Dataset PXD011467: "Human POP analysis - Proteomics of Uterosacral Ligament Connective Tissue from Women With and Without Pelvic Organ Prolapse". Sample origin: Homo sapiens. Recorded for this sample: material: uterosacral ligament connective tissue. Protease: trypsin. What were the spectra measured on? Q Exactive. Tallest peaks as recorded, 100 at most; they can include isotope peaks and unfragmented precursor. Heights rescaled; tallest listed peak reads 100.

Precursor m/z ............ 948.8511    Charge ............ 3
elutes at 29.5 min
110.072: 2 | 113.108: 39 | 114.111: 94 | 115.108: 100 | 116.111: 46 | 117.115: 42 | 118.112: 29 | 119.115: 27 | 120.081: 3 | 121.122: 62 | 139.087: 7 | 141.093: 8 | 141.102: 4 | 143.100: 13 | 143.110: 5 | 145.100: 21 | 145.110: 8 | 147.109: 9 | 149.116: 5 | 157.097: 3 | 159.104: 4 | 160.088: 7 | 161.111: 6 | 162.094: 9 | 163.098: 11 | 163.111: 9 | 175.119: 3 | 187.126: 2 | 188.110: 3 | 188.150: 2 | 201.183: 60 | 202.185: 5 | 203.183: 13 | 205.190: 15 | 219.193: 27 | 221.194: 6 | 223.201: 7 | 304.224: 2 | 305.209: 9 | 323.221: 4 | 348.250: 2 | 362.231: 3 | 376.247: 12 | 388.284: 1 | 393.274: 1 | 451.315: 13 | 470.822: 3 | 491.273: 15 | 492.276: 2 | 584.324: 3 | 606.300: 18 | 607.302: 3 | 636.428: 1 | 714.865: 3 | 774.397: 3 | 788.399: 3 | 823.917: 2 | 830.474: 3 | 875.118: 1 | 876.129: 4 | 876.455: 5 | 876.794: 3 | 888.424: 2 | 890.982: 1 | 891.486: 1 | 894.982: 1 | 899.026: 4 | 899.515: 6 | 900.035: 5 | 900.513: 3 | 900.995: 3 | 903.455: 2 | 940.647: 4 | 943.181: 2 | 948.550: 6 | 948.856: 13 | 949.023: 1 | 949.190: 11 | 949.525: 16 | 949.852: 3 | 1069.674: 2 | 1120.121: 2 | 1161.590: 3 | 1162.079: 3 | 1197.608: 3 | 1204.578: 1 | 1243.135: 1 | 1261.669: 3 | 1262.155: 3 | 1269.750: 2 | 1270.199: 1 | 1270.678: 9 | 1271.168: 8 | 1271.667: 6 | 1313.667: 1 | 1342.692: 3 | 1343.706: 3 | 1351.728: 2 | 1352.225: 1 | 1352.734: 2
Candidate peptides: {"[+304.2054]-ADDK[+304.2054]ETC[+57.0215]FAEEGK[+304.2054]K[+304.2054]": "99%"}
Modified residues: an iTRAQ 8-plex tag on the N-terminus, an iTRAQ 8-plex tag on K4, carbamidomethylation on C7, an iTRAQ 8-plex tag on K13 and an iTRAQ 8-plex tag on K14 | Error: -3.3 ppm | Intensity explained: 56% | Bonds covered: 10 of 13 | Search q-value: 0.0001 | Protein: Albumin (ALB, P02768) | Taxon: Homo sapiens | Precursor neutral mass: 2843.531 Da
Labelled peaks: 451.315 = y1; 940.647 = y3; 470.822 = y3^2; 1069.674 = y4; 1269.750 = y6; 1120.121 = y11^2; 376.247 = b1; 491.273 = b2; 606.300 = b3; 584.324 = b5^2; 714.865 = b7^2; 788.399 = b8^2; 823.917 = b9^2; 888.424 = b10^2; 1197.608 = b13^2; 894.982 = y10-H2O^2; 348.250 = a1; 943.181 = prec-NH3^3; 305.209 = whole tag; 113.108 = reporter; 114.111 = reporter; 115.108 = reporter; 116.111 = reporter; 117.115 = reporter; 118.112 = reporter; 119.115 = reporter; 121.122 = reporter; 492.276 = b2 13C; 607.302 = b3 13C